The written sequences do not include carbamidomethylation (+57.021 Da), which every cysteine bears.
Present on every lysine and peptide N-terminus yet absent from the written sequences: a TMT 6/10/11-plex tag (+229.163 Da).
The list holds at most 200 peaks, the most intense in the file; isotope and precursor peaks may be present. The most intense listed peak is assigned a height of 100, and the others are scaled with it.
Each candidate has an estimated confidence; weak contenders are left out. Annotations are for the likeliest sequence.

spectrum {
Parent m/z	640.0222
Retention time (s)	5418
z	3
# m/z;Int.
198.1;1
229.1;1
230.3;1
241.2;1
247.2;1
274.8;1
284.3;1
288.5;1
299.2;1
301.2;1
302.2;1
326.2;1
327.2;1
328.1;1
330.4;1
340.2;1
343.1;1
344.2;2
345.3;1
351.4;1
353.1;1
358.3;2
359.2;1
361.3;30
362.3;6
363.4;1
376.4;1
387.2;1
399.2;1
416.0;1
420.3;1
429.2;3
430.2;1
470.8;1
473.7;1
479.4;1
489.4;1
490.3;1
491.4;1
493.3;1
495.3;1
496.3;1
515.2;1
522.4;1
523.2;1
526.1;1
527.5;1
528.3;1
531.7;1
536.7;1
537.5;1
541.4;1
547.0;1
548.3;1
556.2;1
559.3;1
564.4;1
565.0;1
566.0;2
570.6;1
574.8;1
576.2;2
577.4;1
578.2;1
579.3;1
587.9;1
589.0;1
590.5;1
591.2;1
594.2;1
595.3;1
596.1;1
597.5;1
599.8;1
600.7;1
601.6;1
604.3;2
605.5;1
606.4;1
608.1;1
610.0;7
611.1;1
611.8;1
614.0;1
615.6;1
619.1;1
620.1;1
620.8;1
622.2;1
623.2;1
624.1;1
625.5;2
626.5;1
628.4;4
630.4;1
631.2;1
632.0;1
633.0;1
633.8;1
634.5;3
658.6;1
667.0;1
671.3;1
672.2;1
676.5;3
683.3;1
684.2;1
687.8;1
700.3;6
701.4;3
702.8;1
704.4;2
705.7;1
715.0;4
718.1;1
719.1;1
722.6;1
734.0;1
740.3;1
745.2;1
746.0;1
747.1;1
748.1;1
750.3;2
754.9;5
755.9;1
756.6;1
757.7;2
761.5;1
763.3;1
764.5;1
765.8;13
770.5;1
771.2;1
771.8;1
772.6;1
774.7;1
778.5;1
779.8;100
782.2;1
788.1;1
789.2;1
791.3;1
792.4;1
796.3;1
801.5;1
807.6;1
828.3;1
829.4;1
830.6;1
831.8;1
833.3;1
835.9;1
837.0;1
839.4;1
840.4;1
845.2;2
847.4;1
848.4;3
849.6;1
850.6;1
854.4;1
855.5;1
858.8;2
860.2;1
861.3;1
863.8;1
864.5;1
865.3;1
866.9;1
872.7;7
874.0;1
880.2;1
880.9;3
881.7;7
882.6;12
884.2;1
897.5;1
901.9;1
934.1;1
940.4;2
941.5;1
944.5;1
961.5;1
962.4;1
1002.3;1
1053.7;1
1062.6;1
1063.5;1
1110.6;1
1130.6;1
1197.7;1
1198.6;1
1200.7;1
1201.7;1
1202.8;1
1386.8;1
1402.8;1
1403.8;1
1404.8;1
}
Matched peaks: 361.3 y2, 700.3 y5, 429.2 b2, 576.2 b3, 704.4 b4, 848.4 b6, 610.0 b9 2+, 715.0 b11 2+, 779.8 b12 2+, 872.7 b13 2+, 344.2 y2-NH3, 940.4 y7-NH3, 362.3 y2 iso1, 430.2 b2 iso1, 577.4 b3 iso1, 701.4 y5 iso1, 849.6 b6 iso1, 941.5 y7-NH3 iso1
Peptide: QAFQSGITRPLEWR
Confidence: high
Modifications: only the fixed ones
Elemental formula: C84[13C]4H137N24[15N]O23
Calculated monoisotopic mass: 1917.0424 Da
Bond coverage: 8 of 13
Protein: Aldehyde dehydrogenase (PAPYR_6856, A0ABQ8UEA7)
Species: Paratrimastix pyriformis
Measured neutral mass: 1917.045 Da
Residues the ladder does not order: Q1-A2, S5-G6, I7-R9, P10-L11

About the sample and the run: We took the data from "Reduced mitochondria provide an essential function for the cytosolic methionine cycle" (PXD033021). The origin of the sample is Paratrimastix pyriformis. For digestion, trypsin was used. Instrument = Orbitrap Fusion; fragmentation = CID. MS2 resolution: low (0.5 m/z tolerance).